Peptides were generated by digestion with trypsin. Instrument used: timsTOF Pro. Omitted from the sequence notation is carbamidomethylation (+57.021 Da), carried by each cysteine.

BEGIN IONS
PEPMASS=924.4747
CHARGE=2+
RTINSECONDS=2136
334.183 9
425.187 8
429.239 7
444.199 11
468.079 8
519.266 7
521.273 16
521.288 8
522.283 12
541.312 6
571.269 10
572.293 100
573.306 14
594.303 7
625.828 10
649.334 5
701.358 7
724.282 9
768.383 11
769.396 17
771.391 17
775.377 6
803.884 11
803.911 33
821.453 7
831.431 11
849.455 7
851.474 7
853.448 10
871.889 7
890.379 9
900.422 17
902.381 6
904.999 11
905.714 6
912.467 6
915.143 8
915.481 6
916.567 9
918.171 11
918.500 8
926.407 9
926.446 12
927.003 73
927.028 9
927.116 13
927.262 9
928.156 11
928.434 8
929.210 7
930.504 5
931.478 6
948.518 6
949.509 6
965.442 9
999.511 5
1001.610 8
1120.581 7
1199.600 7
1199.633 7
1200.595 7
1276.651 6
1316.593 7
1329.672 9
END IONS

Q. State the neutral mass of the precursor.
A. Evaluating 2 × (m/z − 1.00728) gives 1846.935 Da.

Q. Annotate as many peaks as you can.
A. 572.293 is y5; 771.391 is y7; 900.422 is y8; 999.511 is y9; 1199.633 is y11; 768.383 is y14++; 803.911 is y15++; 853.448 is y16++; 521.288 is b6; 649.334 is b7; 849.455 is b9; 948.518 is b10; 1276.651 is b13; 831.431 is b9-H2O; 930.504 is b10-H2O; 931.478 is b10-NH3; 821.453 is a9; 915.481 is p-H2O++

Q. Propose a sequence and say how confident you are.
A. AAVAHAQSLVEAQPNVDK - 0.99

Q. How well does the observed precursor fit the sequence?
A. m/z (calc) = 924.4841; error = -10.2 ppm.

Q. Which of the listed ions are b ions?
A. b6, b7, b9, b10 and b13.